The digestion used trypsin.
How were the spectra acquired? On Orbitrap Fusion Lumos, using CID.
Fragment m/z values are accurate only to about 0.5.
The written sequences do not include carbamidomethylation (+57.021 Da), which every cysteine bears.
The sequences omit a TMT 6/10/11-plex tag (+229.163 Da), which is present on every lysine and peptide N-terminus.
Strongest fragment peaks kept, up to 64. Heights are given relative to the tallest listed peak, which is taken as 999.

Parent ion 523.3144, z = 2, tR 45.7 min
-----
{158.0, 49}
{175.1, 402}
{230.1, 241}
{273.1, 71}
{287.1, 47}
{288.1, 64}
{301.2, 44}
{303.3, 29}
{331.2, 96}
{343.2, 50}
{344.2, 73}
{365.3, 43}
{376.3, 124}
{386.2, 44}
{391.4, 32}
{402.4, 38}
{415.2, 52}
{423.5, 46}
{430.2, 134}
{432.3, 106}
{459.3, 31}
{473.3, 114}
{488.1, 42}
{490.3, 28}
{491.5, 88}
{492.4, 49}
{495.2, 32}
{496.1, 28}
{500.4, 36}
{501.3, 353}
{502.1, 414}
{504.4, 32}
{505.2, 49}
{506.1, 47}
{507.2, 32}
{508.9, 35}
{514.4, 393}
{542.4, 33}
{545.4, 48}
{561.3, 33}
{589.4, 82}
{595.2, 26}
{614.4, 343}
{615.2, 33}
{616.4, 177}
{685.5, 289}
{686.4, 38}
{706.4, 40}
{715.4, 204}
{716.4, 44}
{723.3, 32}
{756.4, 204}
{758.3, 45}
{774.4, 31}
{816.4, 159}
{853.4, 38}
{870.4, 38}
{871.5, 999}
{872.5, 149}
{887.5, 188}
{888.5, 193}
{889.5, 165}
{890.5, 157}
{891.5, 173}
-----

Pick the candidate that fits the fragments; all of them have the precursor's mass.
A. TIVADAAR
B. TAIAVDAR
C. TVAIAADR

Best fit: C

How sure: 99%
Annotated peaks:
158.0	y_1-NH3
175.1	y_1
303.3	a_1
331.2	b_1
343.2	y_3-H2O
344.2	y_3-NH3
402.4	a_2
415.2	y_4-NH3
430.2	b_2
432.3	y_4
473.3	a_3
501.3	b_3
514.4	precursor-H2O^2
545.4	y_5
614.4	b_4
615.2	b_4+i
616.4	y_6
685.5	b_5
686.4	b_5+i
715.4	y_7
716.4	y_7+i
756.4	b_6
853.4	b_7-H2O
871.5	b_7
872.5	b_7+i